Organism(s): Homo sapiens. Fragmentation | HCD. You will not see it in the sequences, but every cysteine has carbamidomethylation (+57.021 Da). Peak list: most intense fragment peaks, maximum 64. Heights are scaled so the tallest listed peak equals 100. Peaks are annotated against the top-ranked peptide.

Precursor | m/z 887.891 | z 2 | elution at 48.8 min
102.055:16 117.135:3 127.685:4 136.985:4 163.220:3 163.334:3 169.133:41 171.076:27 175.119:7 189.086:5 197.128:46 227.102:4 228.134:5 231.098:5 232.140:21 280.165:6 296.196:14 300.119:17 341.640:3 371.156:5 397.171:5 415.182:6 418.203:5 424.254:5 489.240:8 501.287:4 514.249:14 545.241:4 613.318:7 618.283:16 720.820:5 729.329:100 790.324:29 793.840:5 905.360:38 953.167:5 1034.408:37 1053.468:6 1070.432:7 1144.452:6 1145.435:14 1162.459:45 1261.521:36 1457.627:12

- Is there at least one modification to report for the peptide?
  Yes, it has deamidation on N9.

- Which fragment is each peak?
  y_14++ at 729.329 | int PV at 197.128 | y_11 at 1162.459 | int PV-CO at 169.133 | y_9 at 905.360 | y_10 at 1034.408 | y_12 at 1261.521 | y_8 at 790.324 | b_2-H2O at 171.076 | y_2 at 232.140 | b_3-H2O at 300.119 | y_6 at 618.283 | E immonium at 102.055 | b_5 at 514.249 | int PVV at 296.196 | y_11-NH3 at 1145.435 | y_5 at 489.240 | y_1 at 175.119 | b_6 at 613.318 | y_11-H2O at 1144.452 | b_4 at 415.182 | y_14-NH3++ at 720.820 | b_4-H2O at 397.171 | y_15++ at 793.840 | y_4 at 418.203 | int TE at 231.098 | int VQ at 228.134 | b_2 at 189.086 | int PVVQ at 424.254 | int EP at 227.102

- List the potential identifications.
  STEPVVQEN[Deamidated]GDEAGEGR [almost certain]